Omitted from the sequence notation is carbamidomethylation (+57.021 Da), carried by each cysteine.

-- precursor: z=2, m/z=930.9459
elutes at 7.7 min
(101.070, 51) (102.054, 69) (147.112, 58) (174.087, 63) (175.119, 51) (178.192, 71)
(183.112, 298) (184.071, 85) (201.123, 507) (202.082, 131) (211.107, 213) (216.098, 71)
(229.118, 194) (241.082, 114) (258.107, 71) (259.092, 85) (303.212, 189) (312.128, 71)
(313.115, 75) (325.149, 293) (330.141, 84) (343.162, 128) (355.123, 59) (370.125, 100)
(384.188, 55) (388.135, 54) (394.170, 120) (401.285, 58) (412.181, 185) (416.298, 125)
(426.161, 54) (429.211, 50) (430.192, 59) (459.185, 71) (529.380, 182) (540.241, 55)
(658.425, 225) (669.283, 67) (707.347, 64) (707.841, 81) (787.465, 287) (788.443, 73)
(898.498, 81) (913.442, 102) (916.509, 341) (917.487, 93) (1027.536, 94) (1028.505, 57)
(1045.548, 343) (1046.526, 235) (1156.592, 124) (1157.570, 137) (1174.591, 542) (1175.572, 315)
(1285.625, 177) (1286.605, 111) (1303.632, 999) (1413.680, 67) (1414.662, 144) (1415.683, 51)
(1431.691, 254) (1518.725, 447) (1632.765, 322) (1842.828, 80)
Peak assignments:
101.070 immonium Q
102.054 a1
147.112 y1
174.087 internal NS-28
184.071 internal NS-18
201.123 a2
202.082 internal NS
211.107 b2-18
216.098 internal SQ
229.118 b2
241.082 internal EE-18
258.107 internal QE
259.092 internal EE
303.212 y2
312.128 internal NSQ-18
325.149 b3-18
330.141 internal NSQ
343.162 b3
370.125 internal EEE-18
388.135 internal EEE
412.181 b4-18
416.298 y3
429.211 internal VNSQ
430.192 b4
459.185 internal NSQE
529.380 y4
540.241 b5-18
658.425 y5
669.283 b6-18
707.347 y11-18^2
707.841 y11-17^2
787.465 y6
898.498 y7-18
916.509 y7
1027.536 y8-18
1045.548 y8
1157.570 y9-17
1174.591 y9
1285.625 y10-18
1286.605 y10-17
1303.632 y10
1413.680 y11-18
1414.662 y11-17
1431.691 y11
1518.725 y12
1632.765 y13
Candidates:
1. EVNSQEEEEEELLRK 99%
Mods: none; Theoretical neutral mass: 1859.8749 Da; Explained intensity: 81%; Backbone bonds with an ion: 13 of 14

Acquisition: Proteins were cut into peptides with trypsin. MS/MS acquired on Orbitrap Fusion Lumos.